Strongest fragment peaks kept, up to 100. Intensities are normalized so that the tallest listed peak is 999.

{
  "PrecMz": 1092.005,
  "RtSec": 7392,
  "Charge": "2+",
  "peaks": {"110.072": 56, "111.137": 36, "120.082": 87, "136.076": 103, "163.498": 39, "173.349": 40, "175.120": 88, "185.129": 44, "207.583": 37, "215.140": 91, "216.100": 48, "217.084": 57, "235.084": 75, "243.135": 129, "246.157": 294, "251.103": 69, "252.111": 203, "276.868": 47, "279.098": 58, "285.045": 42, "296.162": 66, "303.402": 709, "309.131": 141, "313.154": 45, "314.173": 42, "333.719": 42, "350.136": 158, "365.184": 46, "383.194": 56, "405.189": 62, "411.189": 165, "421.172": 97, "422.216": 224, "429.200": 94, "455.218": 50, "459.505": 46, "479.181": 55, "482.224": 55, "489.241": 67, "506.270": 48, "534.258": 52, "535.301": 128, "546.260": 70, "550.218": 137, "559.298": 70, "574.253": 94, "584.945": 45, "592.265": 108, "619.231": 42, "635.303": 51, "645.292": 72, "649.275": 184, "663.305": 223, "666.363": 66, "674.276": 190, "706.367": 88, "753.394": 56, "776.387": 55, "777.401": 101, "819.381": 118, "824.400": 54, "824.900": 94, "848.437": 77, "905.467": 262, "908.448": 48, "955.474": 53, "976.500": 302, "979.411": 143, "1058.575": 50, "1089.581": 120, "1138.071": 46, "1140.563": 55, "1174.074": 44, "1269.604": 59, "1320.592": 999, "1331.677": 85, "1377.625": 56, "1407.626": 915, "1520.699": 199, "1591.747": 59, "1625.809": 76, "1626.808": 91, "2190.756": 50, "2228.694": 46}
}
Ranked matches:
* EIADYAISPMIC[Carbamidomethyl]GIC[Carbamidomethyl]AGDAR - firm
Mods: carbamidomethylation on C12 and carbamidomethylation on C15; Intensity explained: 49%; Backbone bonds with an ion: 13 of 19; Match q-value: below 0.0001; Source protein: Protoporphyrinogen oxidase (Ppox, Q9U8D0); Position in protein: 155-174
Interpreted peaks:
m/z 136.076: immonium Y
m/z 175.120: y1+
m/z 185.129: IA internal
m/z 215.140: a2+
m/z 243.135: b2+
m/z 246.157: y2+
m/z 251.103: DY-CO internal
m/z 279.098: DY internal
m/z 296.162: b3-H2O+
m/z 314.173: b3+
m/z 350.136: ADY internal
m/z 411.189: b4-H2O+
m/z 421.172: ADYA internal
m/z 429.200: b4+
m/z 489.241: y5+
m/z 574.253: b5-H2O+
m/z 592.265: b5+
m/z 635.303: a6+
m/z 645.292: b6-H2O+
m/z 649.275: y6+
m/z 663.305: b6+
m/z 776.387: b7+
m/z 819.381: y8+
m/z 979.411: y9+
m/z 1320.592: y12+
m/z 1407.626: y13+
m/z 1520.699: y14+
m/z 1591.747: y15+

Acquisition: The sample originates from Drosophila melanogaster. The proteins were cleaved with trypsin. Ion dissociation was performed by HCD.